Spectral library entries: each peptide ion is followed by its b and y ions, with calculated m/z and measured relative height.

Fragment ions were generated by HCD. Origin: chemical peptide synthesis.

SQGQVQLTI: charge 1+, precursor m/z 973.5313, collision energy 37
132.1019	2	y1
216.0979	100	b2
233.1496	11	y2
273.1194	40	b3
401.1779	39	b4
500.2463	20	b5
628.3049	3	b6

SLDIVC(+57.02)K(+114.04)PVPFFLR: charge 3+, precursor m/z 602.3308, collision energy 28
175.1190	4	y1
201.1234	26	b2
288.2030	2	y2
316.1503	28	b3
340.2000	32	y5^2+
429.2344	11	b4
435.2714	5	y3
438.2605	3	y7^2+
528.3028	5	b5
559.3295	7	y8^2+
582.3398	8	y4
639.3448	18	y9^2+
679.3926	100	y5
688.8790	17	y10^2+
745.4210	7	y11^2+
778.4610	3	y6
802.9345	23	y12^2+
875.5138	60	y7
930.4713	8	b7
1117.6517	5	y8
1126.5925	6	b9
1277.6824	3	y9

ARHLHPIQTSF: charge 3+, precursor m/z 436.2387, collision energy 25
166.0863	100	y1
228.1455	2	b2
253.1183	20	y2
308.1773	15	b5^2+
356.7037	6	b6^2+
413.2458	37	b7^2+
477.2750	64	b8^2+
478.2885	17	b4
527.7989	25	b9^2+
571.3149	24	b10^2+
615.3474	66	b5
825.4842	12	b7

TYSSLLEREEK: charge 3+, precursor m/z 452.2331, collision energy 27
147.1128	4	y1
265.1183	8	b2
276.1554	5	y2
402.2165	2	y6^2+
458.7585	7	y7^2+
502.2746	11	y8^2+
545.7906	100	y9^2+
561.2991	3	y4
627.3223	17	y10^2+
690.3417	7	y5
803.4258	9	y6
916.5098	4	y7
1003.5419	1	y8

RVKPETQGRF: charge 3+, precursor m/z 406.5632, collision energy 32
166.0863	5	y1
241.1659	20	b4^2+
256.1768	37	b2
305.6872	6	b5^2+
356.2110	4	b6^2+
379.2088	53	y3
384.2718	89	b3
417.7089	11	y7^2+
448.7511	4	b8^2+
507.2674	60	y4
608.3151	100	y5
610.3671	14	b5
711.4148	2	b6
737.3577	33	y6
834.4105	19	y7

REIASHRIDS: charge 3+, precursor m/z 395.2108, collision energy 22
106.0499	17	y1
221.0768	13	y2
235.6397	9	b4^2+
279.1557	4	b5^2+
286.1510	22	b2
314.1641	78	y5^2+
347.6852	22	b6^2+
357.6801	61	y6^2+
393.1987	17	y7^2+
399.2350	100	b3
425.7357	57	b7^2+
449.7407	9	y8^2+
470.2722	87	b4
482.2778	30	b8^2+
490.2620	57	y4
539.7913	96	b9^2+
557.3042	52	b5
627.3209	65	y5
714.3529	48	y6
785.3900	9	y7

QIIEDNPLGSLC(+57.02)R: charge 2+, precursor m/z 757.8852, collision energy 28
175.1190	13	y1
242.1499	42	b2
335.1496	11	y2
355.2340	7	b3
401.7156	4	y7^2+
448.2337	13	y3
535.2657	17	y4
592.2872	52	y5
599.3035	4	b5
705.3712	10	y6
802.4240	91	y7
916.4669	48	y8
1031.4939	50	y9
1160.5365	68	y10
1273.6205	100	y11

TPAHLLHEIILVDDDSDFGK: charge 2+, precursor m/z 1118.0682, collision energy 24
351.2027	25	y3
407.2037	17	b4
553.2617	24	y5
633.3719	38	b6
668.2886	30	y6
770.4308	20	b7
783.3156	19	y7
898.3425	50	y8
899.4734	25	b8
983.4995	100	y17^2+
1012.5574	29	b9
1016.5048	31	b18^2+
1019.0180	100	y18^2+
1067.5444	19	y19^2+
1110.4950	43	y10
1125.6415	33	b10
1223.5790	29	y11
1336.6631	18	y12
1337.7939	37	b12
1452.8209	30	b13
1465.7057	25	y13
1567.8479	18	b14
1602.7646	44	y14
1715.8486	19	y15
1884.9338	35	b17